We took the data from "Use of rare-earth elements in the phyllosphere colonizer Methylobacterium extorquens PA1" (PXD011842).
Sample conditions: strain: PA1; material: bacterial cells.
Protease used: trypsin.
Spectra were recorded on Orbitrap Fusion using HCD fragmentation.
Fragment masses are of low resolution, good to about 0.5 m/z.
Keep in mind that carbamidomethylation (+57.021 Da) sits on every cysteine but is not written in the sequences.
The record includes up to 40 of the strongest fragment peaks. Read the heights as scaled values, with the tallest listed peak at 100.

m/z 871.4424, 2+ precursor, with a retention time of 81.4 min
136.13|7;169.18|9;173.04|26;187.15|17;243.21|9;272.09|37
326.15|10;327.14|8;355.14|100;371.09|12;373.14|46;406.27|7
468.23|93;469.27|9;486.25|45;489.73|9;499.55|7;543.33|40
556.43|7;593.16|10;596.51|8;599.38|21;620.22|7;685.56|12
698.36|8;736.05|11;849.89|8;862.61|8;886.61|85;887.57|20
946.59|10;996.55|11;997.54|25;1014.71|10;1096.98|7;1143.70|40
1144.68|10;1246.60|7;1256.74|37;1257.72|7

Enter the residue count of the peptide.
A total of 15 residues.

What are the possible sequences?
[Carbamyl]-EVTLLEQPFVHDGSK
How sure: 90%

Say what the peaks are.
173.04 b1, 272.09 b2, 355.14 b3-H2O, 373.14 b3, 406.27 y4, 468.23 b4-H2O, 469.27 b4-H2O M+1, 486.25 b4, 543.33 y5, 599.38 b5, 685.56 y12^2, 736.05 y13^2, 862.61 precursor-H2O^2, 886.61 y8, 887.57 y8 M+1, 996.55 y9-H2O, 997.54 y9-NH3, 1014.71 y9, 1143.70 y10, 1144.68 y10 M+1, 1256.74 y11, 1257.72 y11 M+1